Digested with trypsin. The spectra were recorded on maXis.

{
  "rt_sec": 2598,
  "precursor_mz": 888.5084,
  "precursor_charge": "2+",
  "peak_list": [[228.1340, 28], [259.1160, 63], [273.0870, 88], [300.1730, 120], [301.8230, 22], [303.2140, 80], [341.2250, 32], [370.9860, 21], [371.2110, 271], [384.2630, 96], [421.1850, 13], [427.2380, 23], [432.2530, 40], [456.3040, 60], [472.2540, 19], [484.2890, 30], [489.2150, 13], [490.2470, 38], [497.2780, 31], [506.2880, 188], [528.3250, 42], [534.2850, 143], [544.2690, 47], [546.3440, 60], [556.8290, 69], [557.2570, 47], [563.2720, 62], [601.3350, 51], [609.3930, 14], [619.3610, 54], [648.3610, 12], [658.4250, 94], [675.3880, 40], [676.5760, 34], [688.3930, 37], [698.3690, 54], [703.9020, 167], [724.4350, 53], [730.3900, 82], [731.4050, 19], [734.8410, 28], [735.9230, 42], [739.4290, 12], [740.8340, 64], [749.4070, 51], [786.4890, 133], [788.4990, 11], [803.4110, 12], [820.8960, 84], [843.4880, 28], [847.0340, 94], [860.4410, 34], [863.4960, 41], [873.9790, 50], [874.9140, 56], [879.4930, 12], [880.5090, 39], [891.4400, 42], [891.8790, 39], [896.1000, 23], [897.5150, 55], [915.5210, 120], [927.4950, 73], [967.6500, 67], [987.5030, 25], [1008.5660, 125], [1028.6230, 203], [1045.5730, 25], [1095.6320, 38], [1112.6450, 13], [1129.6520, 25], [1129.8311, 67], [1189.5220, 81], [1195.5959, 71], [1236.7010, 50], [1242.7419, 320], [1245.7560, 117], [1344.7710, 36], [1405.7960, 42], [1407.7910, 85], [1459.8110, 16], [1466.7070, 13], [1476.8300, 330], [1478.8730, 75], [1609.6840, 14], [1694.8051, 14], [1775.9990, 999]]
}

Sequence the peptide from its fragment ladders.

The precursor has m/z 888.5084 and charge 2+, which gives a neutral mass of 1775.002 Da.

y ions read from the C-terminal end; the starting point is water plus a proton (19.018):
y2 303.2140: +284.1962 = a gap (could be K + R, in either order)
y3 432.2530: +129.0390 = E
y5 658.4250: +226.1720 = perhaps L/I + L/I
y6 786.4890: +128.0640 = Q
y7 915.5210: +129.0320 = E
y8 1028.6230: +113.1020 = L/I
y9 1129.6520: +101.0290 = T
y10 1242.7419: +113.0899 = L/I
y11 1405.7960: +163.0541 = Y
y12 1476.8300: +71.0340 = A
From: last y ion; to: whole peptide (MH+); difference: 299.18 = a gap (could be L/I + W, in either order)

In the b series, reading runs from the N-terminus and begins at a proton (1.007):
b2 300.1730: +299.1657 = a gap (could be L/I + W, in either order)
b3 371.2110: +71.0380 = A
b? 1344.7710: +973.5600 = a gap of unknown composition
The whole peptide (MH+ - H2O) lies 413.23 above the last b ion, matching a gap of unknown composition

That gives <299.1657>AYLTLEQ<226.1720>E<284.1962>; these steps do not settle the rest. L is written for L/I.

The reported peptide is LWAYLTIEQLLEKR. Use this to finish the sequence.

LW accounts for the 299.1657 gap (calc. 299.163).
LL accounts for the 226.1720 gap (calc. 226.168).
KR accounts for the 284.1962 gap (calc. 284.196).
Its calculated mass is 1774.998 Da, and the precursor gives 1775.002.

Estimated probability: 99%
Marked peaks: 1776.00 (precursor), 1476.83 (y12), 1242.74 (y10), 371.21 (b3), 1028.62 (y8), 506.29 (y8-NH3^2), 786.49 (y6), 915.52 (y7), 300.17 (b2), 658.43 (y5), 730.39 (b6-H2O), 303.21 (y2), 556.83 (y9-NH3^2), 897.52 (y7-H2O), 1405.80 (y11), 432.25 (y3), 1344.77 (b11), 843.49 (b7-H2O), 1129.65 (y9), 1459.81 (y12-NH3), 1112.65 (y9-NH3), 421.19 (int(WAY)), 879.49 (precursor-H2O^2)